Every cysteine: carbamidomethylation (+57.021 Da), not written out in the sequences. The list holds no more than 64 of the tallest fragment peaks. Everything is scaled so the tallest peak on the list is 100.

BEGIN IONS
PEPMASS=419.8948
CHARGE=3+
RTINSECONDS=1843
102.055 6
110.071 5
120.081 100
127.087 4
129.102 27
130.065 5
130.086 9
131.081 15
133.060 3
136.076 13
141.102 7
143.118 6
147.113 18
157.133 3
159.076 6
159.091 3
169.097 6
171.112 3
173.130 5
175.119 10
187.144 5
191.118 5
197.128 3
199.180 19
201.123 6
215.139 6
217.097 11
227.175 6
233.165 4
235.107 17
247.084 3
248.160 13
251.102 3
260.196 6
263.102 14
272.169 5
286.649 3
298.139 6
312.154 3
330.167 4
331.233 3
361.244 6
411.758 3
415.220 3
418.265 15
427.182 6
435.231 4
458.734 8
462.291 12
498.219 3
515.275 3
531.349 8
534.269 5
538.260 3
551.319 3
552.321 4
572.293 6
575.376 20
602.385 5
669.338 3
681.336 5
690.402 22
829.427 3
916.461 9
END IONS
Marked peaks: y1 147.113, y2 260.196, y3 331.233, y4 418.265, y5 531.349, y6 602.385, b2 159.076, y1-H2O 129.102, y1-NH3 130.086, y4-NH3++ 201.123, a2 131.081, immonium E 102.055
Proposed peptide: SAPAEEAAISALK (near certain)
Modifications: none
Elemental formula: C54H92N14O20
Monoisotopic mass: 1256.6612 Da
Precursor mass error: +1.1 ppm
Intensity explained: 22%
Cleavages seen: 7 of 12
Peptide ends: one end was not made by the enzyme
Order not shown by the fragments: S1-A2, P3-A7

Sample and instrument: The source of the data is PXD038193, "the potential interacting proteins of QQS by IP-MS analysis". Taxon: Arabidopsis thaliana. Recorded for this sample: material: anthers; time: flower stage 12-15; genotype: wild type; extract: anti-FLAG immunoprecipitation. Proteins were digested with trypsin. Note that the data were acquired on LTQ with HCD fragmentation.